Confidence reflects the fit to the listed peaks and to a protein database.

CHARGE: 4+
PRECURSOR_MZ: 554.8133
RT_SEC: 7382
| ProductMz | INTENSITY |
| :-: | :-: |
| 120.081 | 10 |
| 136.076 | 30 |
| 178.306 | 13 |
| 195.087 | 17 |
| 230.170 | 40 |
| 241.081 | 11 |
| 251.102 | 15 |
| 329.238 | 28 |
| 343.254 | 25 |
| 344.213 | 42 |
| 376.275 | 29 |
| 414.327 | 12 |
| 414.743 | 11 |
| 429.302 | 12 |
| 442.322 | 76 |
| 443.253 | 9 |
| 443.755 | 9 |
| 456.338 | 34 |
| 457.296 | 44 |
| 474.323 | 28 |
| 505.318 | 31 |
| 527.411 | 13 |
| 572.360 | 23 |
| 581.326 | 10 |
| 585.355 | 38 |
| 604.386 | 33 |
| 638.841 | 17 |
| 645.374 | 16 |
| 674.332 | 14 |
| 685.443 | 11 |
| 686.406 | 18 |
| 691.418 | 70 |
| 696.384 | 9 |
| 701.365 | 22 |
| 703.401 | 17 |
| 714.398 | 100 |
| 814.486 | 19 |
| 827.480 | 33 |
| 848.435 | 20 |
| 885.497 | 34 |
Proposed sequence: [TMT6plex]-NLQELLDYIGHSVEK[TMT6plex]
Estimated confidence: 70%
Alternative assignments: [TMT6plex]-NLQEILDYIGHSVEK[TMT6plex], 30%
These differ only by I and L, which have the same mass.
Explained peaks, assuming the first: 714.398 (b(4)), 691.418 (y(4)), 457.296 (b(2)), 344.213 (b(1)), 230.170 (cleaved tag), 585.355 (b(3)), 885.497 (y(6)), 604.386 (y(3)), 827.480 (b(5)), 505.318 (y(2)), 136.076 (immonium Y), 376.275 (y(1)), 686.406 (a(4)), 195.087 (internal-GH), 638.841 (y(9)^2), 429.302 (a(2)), 414.743 (y(5)^2), 581.326 (y(8)^2), 443.755 (y(6)^2 M+1), 443.253 (y(6)^2), 696.384 (b(4)-18)

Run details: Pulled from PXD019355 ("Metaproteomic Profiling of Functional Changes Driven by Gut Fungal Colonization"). Taxonomy: Mus musculus. Conditions of this sample: material: jejunal tissue. Proteolysis was carried out with trypsin. Peptides were fragmented with HCD and the spectra were recorded on Orbitrap Fusion Lumos.